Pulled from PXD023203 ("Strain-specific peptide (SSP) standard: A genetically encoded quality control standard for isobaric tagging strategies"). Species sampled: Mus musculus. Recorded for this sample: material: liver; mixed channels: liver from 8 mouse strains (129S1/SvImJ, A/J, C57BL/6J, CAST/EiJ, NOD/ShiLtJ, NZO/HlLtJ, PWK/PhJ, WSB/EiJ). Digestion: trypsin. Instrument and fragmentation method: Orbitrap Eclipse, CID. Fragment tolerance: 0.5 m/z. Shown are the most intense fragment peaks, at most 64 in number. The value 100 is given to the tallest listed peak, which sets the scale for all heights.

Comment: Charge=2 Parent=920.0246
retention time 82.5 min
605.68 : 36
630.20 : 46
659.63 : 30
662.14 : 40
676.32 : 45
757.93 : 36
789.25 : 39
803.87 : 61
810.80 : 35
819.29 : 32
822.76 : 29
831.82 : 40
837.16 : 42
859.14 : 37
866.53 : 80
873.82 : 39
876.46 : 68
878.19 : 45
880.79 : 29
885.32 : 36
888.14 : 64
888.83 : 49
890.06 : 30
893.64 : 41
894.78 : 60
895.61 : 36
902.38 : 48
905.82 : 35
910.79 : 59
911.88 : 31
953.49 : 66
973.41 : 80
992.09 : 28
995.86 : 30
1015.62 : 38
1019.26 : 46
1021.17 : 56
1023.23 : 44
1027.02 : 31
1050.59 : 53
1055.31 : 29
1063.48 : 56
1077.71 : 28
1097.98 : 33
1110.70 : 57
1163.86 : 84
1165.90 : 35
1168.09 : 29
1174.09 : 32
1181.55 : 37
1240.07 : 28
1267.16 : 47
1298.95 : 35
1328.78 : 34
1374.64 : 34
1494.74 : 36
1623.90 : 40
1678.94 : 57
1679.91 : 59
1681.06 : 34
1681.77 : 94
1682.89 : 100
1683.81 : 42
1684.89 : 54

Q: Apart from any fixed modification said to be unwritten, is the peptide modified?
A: Yes, record a TMTpro tag on the N-terminus.

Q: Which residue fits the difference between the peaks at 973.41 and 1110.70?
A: The step is 137.29; histidine (H) has residue mass 137.06 and matches it.

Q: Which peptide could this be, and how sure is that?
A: (tmtpro)-NQELALHVGVELGR (99%)

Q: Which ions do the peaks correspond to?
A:
y6 630.20
b3-NH3 659.63
b3 676.32
y8 866.53
p-H2O^2 910.79
b6 973.41
y10 1050.59
b7 1110.70
y11 1163.86
b11 1494.74

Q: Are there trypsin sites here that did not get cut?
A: No site was missed.

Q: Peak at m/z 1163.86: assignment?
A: The signal at m/z 1163.86 corresponds to y11, namely the last 11 residues (LALHVGVELGR), charge 1+.

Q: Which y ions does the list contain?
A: y6, y8, y10 and y11.

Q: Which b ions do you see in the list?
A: b3, b6, b7 and b11.